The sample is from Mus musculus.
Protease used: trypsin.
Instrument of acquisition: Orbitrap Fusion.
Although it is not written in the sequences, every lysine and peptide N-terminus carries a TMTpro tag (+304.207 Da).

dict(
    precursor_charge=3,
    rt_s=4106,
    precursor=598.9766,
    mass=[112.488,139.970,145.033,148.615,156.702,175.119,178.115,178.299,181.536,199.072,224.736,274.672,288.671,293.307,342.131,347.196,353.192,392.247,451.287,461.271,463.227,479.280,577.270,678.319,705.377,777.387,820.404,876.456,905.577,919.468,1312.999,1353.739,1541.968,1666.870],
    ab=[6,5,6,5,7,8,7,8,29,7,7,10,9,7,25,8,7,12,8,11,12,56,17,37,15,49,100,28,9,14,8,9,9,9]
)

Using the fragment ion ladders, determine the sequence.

Since the precursor at m/z 598.9766 has charge 3+, its neutral mass is 1793.908 Da.

The y ions, taken from the C-terminus, build up from water plus a proton (19.018):
y1 175.119: +156.101 = R
y(n) 463.227: +288.108 = residues not identified by this step
y(n) 577.270: +114.043 = N
y(n) 678.319: +101.049 = T
y(n) 777.387: +99.068 = V
y(n) 876.456: +99.069 = V
MH+ exceeds the last y ion by 918.46, corresponding to residues not identified by this step

b series, N-terminal end first, starting from the mass of a proton (1.007):
b1 392.247: +391.240 = S with the terminal +304.21
b2 479.280: +87.033 = S
b4 705.377: +226.097 = a gap that fits E + P (order open)
b5 820.404: +115.027 = D
b6 919.468: +99.064 = V

The steps fix SS[gap 226.097]DVVVTN[gap 288.108]R, where a mass stands for residues that they leave open.

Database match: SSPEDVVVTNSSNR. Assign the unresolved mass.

PE weighs 226.095, for the gap of 226.097.
SSN weighs 288.107, for the gap of 288.108.
The peptide's calculated mass is 1793.908 Da.

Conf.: 99%
Labelled peaks:
- 820.40: b5
- 479.28: b2
- 777.39: y7
- 678.32: y6
- 876.46: y8
- 342.13: internal PED
- 577.27: y5
- 705.38: b4
- 919.47: b6
- 463.23: y4
- 392.25: b1
- 461.27: b2-H2O
- 451.29: a2
- 175.12: y1